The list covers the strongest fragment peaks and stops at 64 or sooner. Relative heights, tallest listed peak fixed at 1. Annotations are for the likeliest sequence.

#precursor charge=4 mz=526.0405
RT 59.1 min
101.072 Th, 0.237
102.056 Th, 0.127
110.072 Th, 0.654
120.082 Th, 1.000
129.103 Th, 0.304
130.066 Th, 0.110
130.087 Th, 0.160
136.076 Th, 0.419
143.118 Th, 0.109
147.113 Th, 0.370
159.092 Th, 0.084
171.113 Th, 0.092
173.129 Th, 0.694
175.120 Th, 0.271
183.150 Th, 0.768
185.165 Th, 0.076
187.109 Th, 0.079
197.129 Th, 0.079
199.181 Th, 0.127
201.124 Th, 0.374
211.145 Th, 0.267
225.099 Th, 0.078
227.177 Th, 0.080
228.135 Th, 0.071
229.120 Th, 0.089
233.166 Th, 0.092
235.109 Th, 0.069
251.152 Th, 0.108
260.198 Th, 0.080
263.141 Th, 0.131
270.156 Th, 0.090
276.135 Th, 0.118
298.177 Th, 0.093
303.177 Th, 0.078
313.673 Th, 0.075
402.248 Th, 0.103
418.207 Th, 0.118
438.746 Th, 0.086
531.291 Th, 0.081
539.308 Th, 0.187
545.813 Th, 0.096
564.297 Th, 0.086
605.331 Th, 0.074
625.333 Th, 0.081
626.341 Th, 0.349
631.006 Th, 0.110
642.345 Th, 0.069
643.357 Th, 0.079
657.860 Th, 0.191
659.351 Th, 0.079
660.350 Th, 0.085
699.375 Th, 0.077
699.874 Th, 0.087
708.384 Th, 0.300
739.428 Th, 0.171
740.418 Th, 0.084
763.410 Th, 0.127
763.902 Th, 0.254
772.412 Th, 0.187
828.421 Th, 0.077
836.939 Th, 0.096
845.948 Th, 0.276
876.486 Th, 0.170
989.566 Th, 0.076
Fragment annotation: {"y1 +R": 175.120, "y3 +LN": 402.248, "y4 +H": 539.308, "y4(2+)": 270.156, "y5 +S": 626.341, "y5(2+)": 313.673, "y6 +L": 739.428, "y7 +H": 876.486, "y7(2+)": 438.746, "y8 +L": 989.566, "y9(2+) +T": 545.813, "y11(2+) +SH": 657.860, "y12(2+) +T": 708.384, "y13(2+) +Q": 772.412, "y14(2+) +F": 845.948, "y14(3+)": 564.297, "y16(3+) +SL": 631.006, "b2 +PL": 211.145, "b3 +S": 298.177, "y12-H2O(2+)": 699.375, "y12-NH3(2+)": 699.874, "y13-H2O(2+)": 763.410, "y13-NH3(2+)": 763.902, "y14-H2O(2+)": 836.939, "a2": 183.150, "int(LS-CO)": 173.129, "int(LS)": 201.124, "int(SH)": 225.099, "int(LN)": 228.135, "int(LH)": 251.152, "int(FQ)": 276.135, "immonium Q": 101.072, "immonium H": 110.072, "immonium F": 120.082}
Candidate: PLSLFQTSHTLHLSHLNR (almost certain, 99%)
Modified residues: none; Formula: C94H149N29O26; Error: +4.8 ppm; Explained intensity: 69%; Cleavages seen: 14 of 17; Observed mass: 2100.133 Da; Order not fixed by the main ion series: P1-L2, S8-H9, L16-N17

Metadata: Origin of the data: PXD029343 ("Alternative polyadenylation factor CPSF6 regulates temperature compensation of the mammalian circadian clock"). The biological source of the sample is Homo sapiens. Protein digestion was performed with trypsin. Acquisition details: instrument Q Exactive HF, fragmentation HCD.